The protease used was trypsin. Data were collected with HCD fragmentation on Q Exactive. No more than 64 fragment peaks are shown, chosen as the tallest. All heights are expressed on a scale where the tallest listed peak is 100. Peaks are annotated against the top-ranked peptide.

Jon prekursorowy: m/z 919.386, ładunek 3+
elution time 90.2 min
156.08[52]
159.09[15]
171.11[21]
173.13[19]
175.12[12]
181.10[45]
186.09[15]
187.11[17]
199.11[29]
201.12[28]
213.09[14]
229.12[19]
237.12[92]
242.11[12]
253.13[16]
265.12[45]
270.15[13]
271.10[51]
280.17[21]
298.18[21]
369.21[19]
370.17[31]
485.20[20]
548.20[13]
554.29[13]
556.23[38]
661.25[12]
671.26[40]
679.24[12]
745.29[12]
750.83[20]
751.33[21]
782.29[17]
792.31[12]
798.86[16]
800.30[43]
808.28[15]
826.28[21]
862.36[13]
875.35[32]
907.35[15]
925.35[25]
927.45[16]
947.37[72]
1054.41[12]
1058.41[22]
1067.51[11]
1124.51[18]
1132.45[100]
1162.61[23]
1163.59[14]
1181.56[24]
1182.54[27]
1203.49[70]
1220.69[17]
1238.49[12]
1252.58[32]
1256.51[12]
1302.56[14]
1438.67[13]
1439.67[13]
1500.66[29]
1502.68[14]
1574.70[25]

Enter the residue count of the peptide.
Residues: 25.

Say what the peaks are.
156.08 (y1+) | 171.11 (internal VA) | 173.13 (internal TV-CO) | 181.10 (internal TP-H2O) | 186.09 (internal GQ) | 199.11 (internal TP) | 201.12 (internal TV) | 229.12 (internal EV) | 237.12 (a2+) | 265.12 (b2+) | 271.10 (y2+) | 280.17 (internal PTV-H2O) | 298.18 (internal PTV) | 369.21 (internal PTVA) | 370.17 (y3+) | 485.20 (y4+) | 548.20 (b5-H2O+) | 554.29 (internal PTVAGQ) | 556.23 (y5+) | 671.26 (y6+) | 679.24 (b6-H2O+) | 750.83 (y14++) | 751.33 (y14++ 13C) | 782.29 (y7-H2O+) | 800.30 (y7+) | 808.28 (b7-H2O+) | 826.28 (b7+) | 907.35 (b8-H2O+) | 925.35 (b8+) | 947.37 (y8+) | 1054.41 (b9+) | 1058.41 (y9-NH3+) | 1132.45 (y10+) | 1203.49 (y11+) | 1238.49 (b11-H2O+) | 1302.56 (y12+) | 1500.66 (y14+)

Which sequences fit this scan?
TYEDGMEVETTPTVAGQFEDADVDH
Certainty: very high, 99%

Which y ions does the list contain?
y1, y2, y3, y4, y5, y6, y7, y8, y10, y11, y12 and y14.

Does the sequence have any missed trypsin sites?
Zero missed sites.